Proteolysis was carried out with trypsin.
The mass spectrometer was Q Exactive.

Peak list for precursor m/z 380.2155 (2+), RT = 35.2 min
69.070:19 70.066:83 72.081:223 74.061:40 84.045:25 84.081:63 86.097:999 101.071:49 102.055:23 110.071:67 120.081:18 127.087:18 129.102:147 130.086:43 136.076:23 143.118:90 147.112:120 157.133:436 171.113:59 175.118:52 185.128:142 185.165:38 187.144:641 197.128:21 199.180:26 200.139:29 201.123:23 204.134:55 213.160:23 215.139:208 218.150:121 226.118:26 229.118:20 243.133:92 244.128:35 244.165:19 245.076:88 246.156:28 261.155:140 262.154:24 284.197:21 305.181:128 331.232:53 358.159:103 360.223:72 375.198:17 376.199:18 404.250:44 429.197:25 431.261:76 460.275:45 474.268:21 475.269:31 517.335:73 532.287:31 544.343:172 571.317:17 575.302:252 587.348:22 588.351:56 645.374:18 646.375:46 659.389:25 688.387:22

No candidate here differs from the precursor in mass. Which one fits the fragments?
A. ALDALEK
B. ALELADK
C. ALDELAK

C, which is ALDELAK.

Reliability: 0.99
Labelled peaks:
84.045,imm. E-H2O
84.081,imm. K-NH3
86.097,imm. L/I
102.055,imm. E
129.102,y1-H2O
130.086,y1-NH3
147.112,y1
157.133,a2
185.128,b2
200.139,y2-H2O
201.123,y2-NH3
218.150,y2
331.232,y3
358.159,internal LDE
429.197,b4
460.275,y4
575.302,y5
688.387,y6